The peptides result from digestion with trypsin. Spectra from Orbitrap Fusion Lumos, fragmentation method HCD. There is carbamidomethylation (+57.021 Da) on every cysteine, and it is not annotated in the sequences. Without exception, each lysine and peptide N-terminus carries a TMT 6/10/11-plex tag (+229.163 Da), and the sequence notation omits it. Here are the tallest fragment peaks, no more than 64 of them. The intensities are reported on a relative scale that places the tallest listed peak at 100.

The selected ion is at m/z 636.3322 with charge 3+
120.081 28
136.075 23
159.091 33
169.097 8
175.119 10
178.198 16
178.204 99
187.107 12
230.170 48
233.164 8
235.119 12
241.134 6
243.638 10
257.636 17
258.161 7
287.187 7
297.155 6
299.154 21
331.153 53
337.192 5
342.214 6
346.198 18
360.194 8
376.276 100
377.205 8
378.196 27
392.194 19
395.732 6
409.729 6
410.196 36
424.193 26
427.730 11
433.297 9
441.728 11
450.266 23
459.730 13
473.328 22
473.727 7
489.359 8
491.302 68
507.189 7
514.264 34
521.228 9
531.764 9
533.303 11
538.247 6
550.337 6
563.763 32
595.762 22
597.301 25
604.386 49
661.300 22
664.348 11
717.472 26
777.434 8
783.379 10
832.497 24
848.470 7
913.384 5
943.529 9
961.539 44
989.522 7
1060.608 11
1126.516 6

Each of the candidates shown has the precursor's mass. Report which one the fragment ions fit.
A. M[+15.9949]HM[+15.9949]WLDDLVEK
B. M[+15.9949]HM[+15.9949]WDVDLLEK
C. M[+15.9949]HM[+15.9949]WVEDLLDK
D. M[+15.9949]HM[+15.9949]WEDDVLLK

Candidate C, M[+15.9949]HM[+15.9949]WVEDLLDK. Compare the matched b and y ions: 13 for A, 8 for B, 16 for C and 9 for D.

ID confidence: almost certain, 99%
Ion assignments:
- 376.276: y1
- 491.302: y2
- 604.386: y3
- 717.472: y4
- 832.497: y5
- 961.539: y6
- 1060.608: y7
- 377.205: b1
- 514.264: b2
- 257.636: b2++
- 661.300: b3
- 331.153: b3++
- 424.193: b4++
- 473.727: b5++
- 538.247: b6++
- 595.762: b7++
- 943.529: y6-H2O
- 450.266: b2-CH4SO
- 597.301: b3-CH4SO
- 783.379: b4-CH4SO
- 1126.516: b7-CH4SO
- 159.091: imm W
- 230.170: cleaved tag